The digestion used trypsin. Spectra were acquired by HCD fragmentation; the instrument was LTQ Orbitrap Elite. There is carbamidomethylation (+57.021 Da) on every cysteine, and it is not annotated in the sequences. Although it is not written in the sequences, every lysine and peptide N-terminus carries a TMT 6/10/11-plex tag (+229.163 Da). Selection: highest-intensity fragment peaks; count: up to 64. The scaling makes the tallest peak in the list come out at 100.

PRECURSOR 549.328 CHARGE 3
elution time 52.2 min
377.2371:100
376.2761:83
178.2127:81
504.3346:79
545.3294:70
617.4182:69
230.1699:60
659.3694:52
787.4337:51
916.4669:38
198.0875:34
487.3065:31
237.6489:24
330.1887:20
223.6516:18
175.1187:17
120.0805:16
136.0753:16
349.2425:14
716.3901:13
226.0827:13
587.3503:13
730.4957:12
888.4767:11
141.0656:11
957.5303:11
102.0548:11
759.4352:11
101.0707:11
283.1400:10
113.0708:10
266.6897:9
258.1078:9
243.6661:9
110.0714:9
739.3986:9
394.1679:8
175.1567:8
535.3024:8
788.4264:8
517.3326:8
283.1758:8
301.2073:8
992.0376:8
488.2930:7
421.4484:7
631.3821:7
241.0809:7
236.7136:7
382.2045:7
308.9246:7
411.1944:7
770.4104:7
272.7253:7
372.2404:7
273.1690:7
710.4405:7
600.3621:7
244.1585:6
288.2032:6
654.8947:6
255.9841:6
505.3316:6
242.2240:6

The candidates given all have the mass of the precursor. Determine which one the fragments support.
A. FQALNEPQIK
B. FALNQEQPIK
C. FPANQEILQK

Answer: C (FPANQEILQK).

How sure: 99%
Identified fragments: 376.2761 = y1 +K, 504.3346 = y2 +Q, 617.4182 = y3 +L, 730.4957 = y4 +I, 377.2371 = b1 +F, 545.3294 = b3 +PA, 659.3694 = b4 +N, 787.4337 = b5 +Q, 916.4669 = b6 +E, 487.3065 = y2-NH3, 244.1585 = y2-NH3^2+, 770.4104 = b5-NH3, 349.2425 = a1, 517.3326 = a3, 759.4352 = a5, 888.4767 = a6, 258.1078 = int. QE, 283.1400 = int. PAN, 101.0707 = imm Q, 102.0548 = imm E, 120.0805 = imm F, 230.1699 = whole tag